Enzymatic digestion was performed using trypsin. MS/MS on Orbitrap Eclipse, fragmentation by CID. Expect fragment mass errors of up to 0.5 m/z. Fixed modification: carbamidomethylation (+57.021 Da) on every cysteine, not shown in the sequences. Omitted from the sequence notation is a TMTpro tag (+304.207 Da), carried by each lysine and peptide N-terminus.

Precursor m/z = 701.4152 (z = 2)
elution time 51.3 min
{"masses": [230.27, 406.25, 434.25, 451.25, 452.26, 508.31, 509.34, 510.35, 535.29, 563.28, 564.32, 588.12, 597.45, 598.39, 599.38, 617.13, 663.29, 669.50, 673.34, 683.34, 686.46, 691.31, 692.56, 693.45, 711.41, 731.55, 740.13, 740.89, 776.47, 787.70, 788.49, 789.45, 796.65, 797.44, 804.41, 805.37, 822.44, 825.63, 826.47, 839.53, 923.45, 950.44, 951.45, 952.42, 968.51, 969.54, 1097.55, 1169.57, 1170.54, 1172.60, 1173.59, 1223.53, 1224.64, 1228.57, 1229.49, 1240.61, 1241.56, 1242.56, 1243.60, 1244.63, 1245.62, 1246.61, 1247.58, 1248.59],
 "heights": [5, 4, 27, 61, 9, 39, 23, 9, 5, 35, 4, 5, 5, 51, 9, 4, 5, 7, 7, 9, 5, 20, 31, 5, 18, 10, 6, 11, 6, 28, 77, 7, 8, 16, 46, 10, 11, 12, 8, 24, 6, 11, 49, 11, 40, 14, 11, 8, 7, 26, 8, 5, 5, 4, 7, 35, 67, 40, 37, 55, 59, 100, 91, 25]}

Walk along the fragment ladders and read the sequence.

For the precursor at m/z 701.4152 in charge state 2+, the neutral mass is 1400.816 Da.

For the y series, read from the C-terminus and start from water plus a proton (19.018):
y1 451.25: +432.23 = K(+304.21)
y2 598.39: +147.14 = F
y3 711.41: +113.02 = L/I
y ion 839.53: +128.12 = a gap that fits Q, or A + G (order open)
y ion 968.51: +128.98 = E
Between the last y ion and the whole peptide (MH+): 433.31 = E with the terminal +304.21

In the b series, reading runs from the N-terminus and begins at a proton (1.007):
b1 434.25: +433.24 = E with the terminal +304.21
b2 563.28: +129.03 = E
b ion 691.31: +128.03 = a gap that fits Q, or A + G (order open)
b ion 804.41: +113.10 = L/I
b ion 951.45: +147.04 = F
From the last b ion to the whole peptide (MH+ - H2O): 432.36 = K(+304.21)

What the steps support is EE<128.03>LFK; they leave the rest open. L stands for leucine or isoleucine, which have the same mass.

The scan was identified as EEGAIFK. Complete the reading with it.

Gap 128.03 -> GA (128.059)
Its calculated mass is 1400.816 Da, and the precursor gives 1400.816.

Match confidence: very likely, 95%
Peaks accounted for: 406.25 = a1, 434.25 = b1, 451.25 = y1, 452.26 = y1 iso1, 535.29 = a2, 563.28 = b2, 564.32 = b2 iso1, 598.39 = y2, 599.38 = y2 iso1, 663.29 = a4, 673.34 = b4-H2O, 691.31 = b4, 692.56 = precursor-H2O(2+), 711.41 = y3, 776.47 = a5, 804.41 = b5, 805.37 = b5 iso1, 822.44 = y5-NH3, 839.53 = y5, 923.45 = a6, 950.44 = y6-H2O, 951.45 = b6, 952.42 = b6 iso1, 968.51 = y6, 969.54 = y6 iso1